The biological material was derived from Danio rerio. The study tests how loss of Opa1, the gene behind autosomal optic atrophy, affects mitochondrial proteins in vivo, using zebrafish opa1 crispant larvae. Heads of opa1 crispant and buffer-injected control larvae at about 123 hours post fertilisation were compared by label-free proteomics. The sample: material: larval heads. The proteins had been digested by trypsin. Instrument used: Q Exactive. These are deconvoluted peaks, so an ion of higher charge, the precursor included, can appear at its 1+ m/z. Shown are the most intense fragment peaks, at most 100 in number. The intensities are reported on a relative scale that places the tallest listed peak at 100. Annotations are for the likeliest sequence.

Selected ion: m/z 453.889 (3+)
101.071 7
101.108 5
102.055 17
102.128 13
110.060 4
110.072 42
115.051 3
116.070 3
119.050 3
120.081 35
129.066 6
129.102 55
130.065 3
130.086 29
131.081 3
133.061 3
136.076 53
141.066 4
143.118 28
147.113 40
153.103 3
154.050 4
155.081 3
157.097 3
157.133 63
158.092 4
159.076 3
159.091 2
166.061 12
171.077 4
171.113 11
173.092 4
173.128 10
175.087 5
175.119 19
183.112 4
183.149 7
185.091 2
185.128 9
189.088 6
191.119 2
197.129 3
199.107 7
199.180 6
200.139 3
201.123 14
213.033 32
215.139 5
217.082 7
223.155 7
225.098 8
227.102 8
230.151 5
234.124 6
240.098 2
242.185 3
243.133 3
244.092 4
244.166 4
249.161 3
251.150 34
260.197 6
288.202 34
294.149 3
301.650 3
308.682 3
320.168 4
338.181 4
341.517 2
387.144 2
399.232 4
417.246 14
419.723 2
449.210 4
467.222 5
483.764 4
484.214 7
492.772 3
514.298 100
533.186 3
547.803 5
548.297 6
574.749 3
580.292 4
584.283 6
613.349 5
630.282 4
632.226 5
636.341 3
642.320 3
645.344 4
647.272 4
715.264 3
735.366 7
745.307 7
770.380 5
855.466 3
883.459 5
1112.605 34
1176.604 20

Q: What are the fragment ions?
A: 175.119 y1 +R | 288.202 y2 +I | 417.246 y3 +E | 514.298 y4 +P | 251.150 b2 +IH | 338.181 b3 +S | 467.222 b4 +E | 630.282 b5 +Y | 745.307 b6 +D | 158.092 y1-17 | 399.232 y3-18 | 320.168 b3-18 | 449.210 b4-18 | 223.155 a2 | 102.055 immonium E | 110.072 immonium H | 136.076 immonium Y

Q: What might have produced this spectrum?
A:
- IHSEYDTPEIR (near certain, 99%)

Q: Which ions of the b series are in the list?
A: b2, b3, b4, b5 and b6.

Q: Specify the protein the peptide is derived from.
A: Nebulin isoform X1 (neb, A0AC58GGB3), residues 4761 to 4771.